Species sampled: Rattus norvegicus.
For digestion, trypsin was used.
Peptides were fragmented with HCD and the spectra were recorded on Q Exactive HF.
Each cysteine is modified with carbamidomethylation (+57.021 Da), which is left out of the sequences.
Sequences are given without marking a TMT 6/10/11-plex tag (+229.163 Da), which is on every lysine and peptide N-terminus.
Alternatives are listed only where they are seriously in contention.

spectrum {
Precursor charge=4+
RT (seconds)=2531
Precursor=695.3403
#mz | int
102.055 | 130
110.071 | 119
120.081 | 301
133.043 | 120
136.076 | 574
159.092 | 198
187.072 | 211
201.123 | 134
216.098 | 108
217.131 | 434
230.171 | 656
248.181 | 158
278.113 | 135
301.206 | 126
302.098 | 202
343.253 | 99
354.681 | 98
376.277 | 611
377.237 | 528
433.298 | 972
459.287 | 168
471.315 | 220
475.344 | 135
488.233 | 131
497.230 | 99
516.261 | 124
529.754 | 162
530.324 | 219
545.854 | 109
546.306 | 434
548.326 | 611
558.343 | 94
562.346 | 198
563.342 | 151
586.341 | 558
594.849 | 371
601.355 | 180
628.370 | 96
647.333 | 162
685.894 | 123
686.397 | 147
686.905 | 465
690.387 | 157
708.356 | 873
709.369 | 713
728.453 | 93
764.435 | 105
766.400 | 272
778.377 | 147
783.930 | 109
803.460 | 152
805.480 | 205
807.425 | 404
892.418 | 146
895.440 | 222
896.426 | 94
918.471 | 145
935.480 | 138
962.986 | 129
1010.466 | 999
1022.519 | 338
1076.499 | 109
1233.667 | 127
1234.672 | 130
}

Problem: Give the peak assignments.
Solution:
y1 +K	376.277
y2 +G	433.298
y3 +D	548.326
y4 +C	708.356
y4^2	354.681
y5 +V	807.425
y6 +Q	935.480
y7 +S	1022.519
b4	546.306
b5 +Y	709.369
b6 +G	766.400
b7 +E	895.440
b8 +D	1010.466
y6-17	918.471
internal GE	187.072
internal LS	201.123
internal SQ	216.098
internal YN	278.113
internal GED	302.098
imm E	102.055
imm C(cam)	133.043
imm Y	136.076
tag ion	230.171

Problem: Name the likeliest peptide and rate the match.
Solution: TGGTYGEDLGADYNLSQVCDGK - 0.99

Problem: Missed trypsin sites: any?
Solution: Missed cleavages: none.

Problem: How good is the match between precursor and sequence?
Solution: Calculation gives m/z 695.3378, hence an error of +3.6 ppm.